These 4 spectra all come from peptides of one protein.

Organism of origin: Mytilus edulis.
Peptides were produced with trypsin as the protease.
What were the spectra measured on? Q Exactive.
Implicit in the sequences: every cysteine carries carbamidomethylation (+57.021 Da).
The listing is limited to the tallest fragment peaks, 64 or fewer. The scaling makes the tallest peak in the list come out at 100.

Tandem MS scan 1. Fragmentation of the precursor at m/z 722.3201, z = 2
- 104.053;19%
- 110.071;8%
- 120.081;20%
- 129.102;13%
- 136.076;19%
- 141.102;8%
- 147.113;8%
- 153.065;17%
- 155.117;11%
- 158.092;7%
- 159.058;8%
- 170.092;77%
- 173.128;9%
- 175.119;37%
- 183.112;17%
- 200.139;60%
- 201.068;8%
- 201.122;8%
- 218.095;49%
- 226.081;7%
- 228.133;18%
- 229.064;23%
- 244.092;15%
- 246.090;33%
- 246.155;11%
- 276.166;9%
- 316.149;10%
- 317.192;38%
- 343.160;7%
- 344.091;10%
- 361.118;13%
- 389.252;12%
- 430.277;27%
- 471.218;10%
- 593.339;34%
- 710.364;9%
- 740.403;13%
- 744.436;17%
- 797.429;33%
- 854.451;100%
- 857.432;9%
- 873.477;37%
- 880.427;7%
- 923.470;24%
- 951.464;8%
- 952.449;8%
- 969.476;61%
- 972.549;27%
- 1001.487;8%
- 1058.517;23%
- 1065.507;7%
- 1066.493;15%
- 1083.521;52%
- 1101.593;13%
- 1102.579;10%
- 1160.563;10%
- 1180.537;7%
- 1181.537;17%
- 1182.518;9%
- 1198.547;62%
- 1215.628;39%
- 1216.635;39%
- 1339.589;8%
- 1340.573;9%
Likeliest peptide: NMDNN(+0.98)GGFYIAAR
Reliability: very high, 99%
Other candidates: n/a
Matched peaks: 104.053 (imm. M), 120.081 (imm. F), 136.076 (imm. Y), 158.092 (y_1-17), 175.119 (y_1), 218.095 (a_2), 229.064 (b_2-17), 246.090 (b_2), 246.155 (y_2), 317.192 (y_3), 344.091 (b_3-17), 361.118 (b_3), 430.277 (y_4), 593.339 (y_5), 740.403 (y_6), 797.429 (y_7), 854.451 (y_8), 952.449 (y_9-17), 969.476 (y_9), 1066.493 (y_10-17), 1083.521 (y_10), 1180.537 (y_11-18), 1198.547 (y_11)

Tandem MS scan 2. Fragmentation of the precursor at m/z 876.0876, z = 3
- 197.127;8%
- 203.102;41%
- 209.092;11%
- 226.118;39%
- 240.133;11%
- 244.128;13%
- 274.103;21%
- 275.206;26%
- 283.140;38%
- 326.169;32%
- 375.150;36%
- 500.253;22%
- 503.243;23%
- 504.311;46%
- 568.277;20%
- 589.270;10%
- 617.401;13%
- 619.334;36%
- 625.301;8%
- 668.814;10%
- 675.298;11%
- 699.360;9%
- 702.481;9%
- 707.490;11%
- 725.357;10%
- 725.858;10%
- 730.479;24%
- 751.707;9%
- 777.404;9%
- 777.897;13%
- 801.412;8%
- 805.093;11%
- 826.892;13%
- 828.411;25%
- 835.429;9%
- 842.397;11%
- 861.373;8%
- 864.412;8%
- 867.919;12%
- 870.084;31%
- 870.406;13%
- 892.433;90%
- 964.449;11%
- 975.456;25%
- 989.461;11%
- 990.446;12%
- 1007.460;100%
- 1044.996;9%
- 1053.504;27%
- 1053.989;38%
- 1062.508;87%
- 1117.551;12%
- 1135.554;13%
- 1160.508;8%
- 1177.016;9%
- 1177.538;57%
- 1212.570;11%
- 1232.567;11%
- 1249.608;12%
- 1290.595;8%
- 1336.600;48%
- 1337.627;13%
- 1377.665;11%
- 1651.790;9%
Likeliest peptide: TTGDKPVEFSDLSNKN(+0.98)GTDDTQKK
Reliability: very high, 99%
Other candidates: n/a
Matched peaks: 197.127 (internal PV), 203.102 (b_2), 244.128 (internal DK), 274.103 (internal TGD), 275.206 (y_2), 326.169 (internal PVE), 375.150 (b_4), 503.243 (b_5), 504.311 (y_4), 568.277 (y_10^2), 589.270 (b_11^2), 619.334 (y_5), 625.301 (y_11^2), 668.814 (y_12^2), 675.298 (internal PVEFSD), 699.360 (b_7), 725.357 (y_13^2), 725.858 (y_13^2 iso1), 828.411 (b_8), 835.429 (y_7), 842.397 (y_23^3), 867.919 (b_16^2), 870.084 (prec-18^3), 870.406 (prec-17^3), 892.433 (y_8), 964.449 (y_17^2), 989.461 (y_9-18), 990.446 (y_9-17), 1007.460 (y_9), 1053.504 (y_19-18^2), 1053.989 (y_19-17^2), 1062.508 (b_10), 1117.551 (y_10-18), 1135.554 (y_10), 1160.508 (b_11-17), 1177.538 (b_11), 1212.570 (y_22^2), 1232.567 (y_11-17), 1249.608 (y_11), 1377.665 (b_13), 1651.790 (y_15)

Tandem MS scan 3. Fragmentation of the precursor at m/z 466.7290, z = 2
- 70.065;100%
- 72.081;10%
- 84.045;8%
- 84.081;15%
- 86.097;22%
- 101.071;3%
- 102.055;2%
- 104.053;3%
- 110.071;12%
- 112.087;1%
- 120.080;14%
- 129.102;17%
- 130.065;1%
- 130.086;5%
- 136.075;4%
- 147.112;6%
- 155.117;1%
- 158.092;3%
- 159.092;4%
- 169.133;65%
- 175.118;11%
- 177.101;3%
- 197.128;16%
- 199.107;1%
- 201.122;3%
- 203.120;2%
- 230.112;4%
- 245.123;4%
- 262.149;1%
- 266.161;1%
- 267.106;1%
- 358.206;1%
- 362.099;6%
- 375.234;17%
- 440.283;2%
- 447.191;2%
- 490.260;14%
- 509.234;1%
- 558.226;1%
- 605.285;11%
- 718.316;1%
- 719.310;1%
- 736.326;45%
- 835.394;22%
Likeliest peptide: PVMDDLSR
Reliability: very high, 99%
Other candidates: n/a
Matched peaks: 70.065 (imm. P), 72.081 (imm. V), 86.097 (imm. L/I), 104.053 (imm. M), 112.087 (imm. R-17), 158.092 (y_1-17), 169.133 (a_2), 175.118 (y_1), 197.128 (b_2), 201.122 (internal LS), 245.123 (y_2-17), 262.149 (y_2), 358.206 (y_3-17), 362.099 (internal MDD), 375.234 (y_3), 490.260 (y_4), 558.226 (b_5), 605.285 (y_5), 718.316 (y_6-18), 736.326 (y_6), 835.394 (y_7)

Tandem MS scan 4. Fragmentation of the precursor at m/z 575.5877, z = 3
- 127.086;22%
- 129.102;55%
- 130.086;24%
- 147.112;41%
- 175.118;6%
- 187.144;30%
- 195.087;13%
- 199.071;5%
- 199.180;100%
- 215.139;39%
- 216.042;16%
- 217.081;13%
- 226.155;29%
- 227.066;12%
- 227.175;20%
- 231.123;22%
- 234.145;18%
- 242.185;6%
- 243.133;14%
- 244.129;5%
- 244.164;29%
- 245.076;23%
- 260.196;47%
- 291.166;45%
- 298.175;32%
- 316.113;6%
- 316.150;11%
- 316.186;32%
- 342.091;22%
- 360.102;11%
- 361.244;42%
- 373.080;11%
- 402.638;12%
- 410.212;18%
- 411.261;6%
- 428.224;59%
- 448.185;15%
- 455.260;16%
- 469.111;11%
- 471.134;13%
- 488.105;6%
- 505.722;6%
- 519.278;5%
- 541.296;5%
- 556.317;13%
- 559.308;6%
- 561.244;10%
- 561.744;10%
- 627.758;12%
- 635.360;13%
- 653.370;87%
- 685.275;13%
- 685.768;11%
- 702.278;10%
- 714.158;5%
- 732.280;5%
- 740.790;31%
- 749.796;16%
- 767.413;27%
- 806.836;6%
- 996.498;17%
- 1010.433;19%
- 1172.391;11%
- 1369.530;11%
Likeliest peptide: IIEDDEY(+79.97)NPKHGSK
Reliability: very high, 99%
Other candidates: n/a
Matched peaks: 129.102 (y_1-18), 130.086 (y_1-17), 147.112 (y_1), 195.087 (internal HG), 199.180 (a_2), 215.139 (internal IE-28), 216.042 (imm. Y(ph)), 217.081 (internal ED-28), 226.155 (internal PK), 227.066 (internal ED-18), 227.175 (b_2), 234.145 (y_2), 243.133 (internal IE), 245.076 (internal ED), 291.166 (y_3), 342.091 (internal EDD-18), 360.102 (internal EDD), 373.080 (internal EY(+79.97)), 410.212 (y_4-18), 428.224 (y_4), 488.105 (internal DEY(+79.97)), 505.722 (y_8^2), 556.317 (y_5), 561.244 (y_9-18^2), 561.744 (y_9-18^2 iso1), 627.758 (y_10^2), 635.360 (y_6-18), 653.370 (y_6), 685.275 (y_11^2), 740.790 (y_12-18^2), 749.796 (y_12^2), 767.413 (y_7), 1010.433 (y_8), 1369.530 (y_11)

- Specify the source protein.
  Tyrosine-protein kinase (MEDL_6393, A0A8S3Q462).

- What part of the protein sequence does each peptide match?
  TTGDKPVEFSDLSNKNGTDDTQKK (8-31), NMDNNGGFYIAAR (193-205), PVMDDLSR (238-245), IIEDDEYNPKHGSK (402-415).

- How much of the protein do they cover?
  59 of its 525 residues (11%).